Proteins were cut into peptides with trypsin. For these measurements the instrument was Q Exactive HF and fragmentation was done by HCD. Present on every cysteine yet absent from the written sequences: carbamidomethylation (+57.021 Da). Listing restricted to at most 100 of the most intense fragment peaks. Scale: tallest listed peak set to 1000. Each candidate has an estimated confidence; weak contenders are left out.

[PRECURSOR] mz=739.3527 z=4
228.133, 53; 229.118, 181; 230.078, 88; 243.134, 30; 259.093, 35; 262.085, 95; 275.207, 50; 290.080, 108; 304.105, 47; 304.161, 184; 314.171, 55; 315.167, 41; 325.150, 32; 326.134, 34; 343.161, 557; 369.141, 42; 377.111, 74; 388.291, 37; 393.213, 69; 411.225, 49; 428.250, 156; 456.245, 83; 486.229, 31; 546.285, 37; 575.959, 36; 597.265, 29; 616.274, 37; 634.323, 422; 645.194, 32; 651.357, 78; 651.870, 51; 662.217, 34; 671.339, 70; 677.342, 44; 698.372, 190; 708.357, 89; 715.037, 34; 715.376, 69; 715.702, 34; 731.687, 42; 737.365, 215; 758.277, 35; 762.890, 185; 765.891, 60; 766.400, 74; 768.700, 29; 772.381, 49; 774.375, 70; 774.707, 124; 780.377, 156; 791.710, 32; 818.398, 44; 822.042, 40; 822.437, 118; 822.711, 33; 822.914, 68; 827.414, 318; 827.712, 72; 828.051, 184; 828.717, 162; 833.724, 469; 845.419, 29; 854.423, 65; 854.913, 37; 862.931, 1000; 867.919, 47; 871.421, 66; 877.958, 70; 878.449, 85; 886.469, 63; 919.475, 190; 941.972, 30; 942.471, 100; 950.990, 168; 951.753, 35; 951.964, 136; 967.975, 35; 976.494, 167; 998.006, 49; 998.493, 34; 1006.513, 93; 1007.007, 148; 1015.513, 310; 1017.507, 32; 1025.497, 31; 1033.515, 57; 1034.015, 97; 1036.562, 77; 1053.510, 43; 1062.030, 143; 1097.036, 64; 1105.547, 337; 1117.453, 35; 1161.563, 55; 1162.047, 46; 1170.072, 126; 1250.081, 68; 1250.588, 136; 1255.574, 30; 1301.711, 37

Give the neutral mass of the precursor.
It comes to 2953.382 Da, via (m/z − 1.00728) × 4.

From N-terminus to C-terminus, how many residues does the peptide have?
Residue count: 25.

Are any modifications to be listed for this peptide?
None.

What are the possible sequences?
#1 LDNICESGNNIAEEKPQNRPEIEER | confident

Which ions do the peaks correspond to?
304.16 (y2 +ER); 546.29 (y4 +IE); 772.38 (y6 +PE); 634.32 (y10++); 698.37 (y11++ +K); 762.89 (y12++ +E); 827.41 (y13++ +E); 862.93 (y14++ +A); 919.48 (y15++ +I); 976.49 (y16++ +N); 1033.52 (y17++ +N); 1062.03 (y18++ +G); 708.36 (y18+++); 1105.55 (y19++ +S); 737.37 (y19+++); 1170.07 (y20++ +E); 780.38 (y20+++); 1250.08 (y21++ +C); 833.72 (y21+++); 871.42 (y22+++ +I); 229.12 (b2 +LD); 343.16 (b3 +N); 456.25 (b4 +I); 616.27 (b5 +C); 1117.45 (b10); 1025.50 (y8-NH3); 818.40 (y13-H2O++); 854.42 (y14-NH3++); 967.98 (y16-NH3++); 1053.51 (y18-NH3++); 1097.04 (y19-NH3++); 1161.56 (y20-NH3++); 325.15 (b3-H2O); 326.13 (b3-NH3); 315.17 (a3); 428.25 (a4); 228.13 (int(NI)); 230.08 (int(DN)); 243.13 (int(EI)); 259.09 (int(EE)); 262.09 (int(CE-CO)); 290.08 (int(CE)); 314.17 (int(IAE)); 377.11 (int(CES)); 1034.02 (y17++ M+1); 1250.59 (y21++ M+1)

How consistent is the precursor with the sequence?
Computed m/z 739.3532, giving -0.6 ppm error.

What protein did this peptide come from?
Spectrin beta chain (pdam_00022327, A0A3M6TEK8, Pocillopora damicornis), residues 1346 to 1370; number of other genes with the same peptide: 1.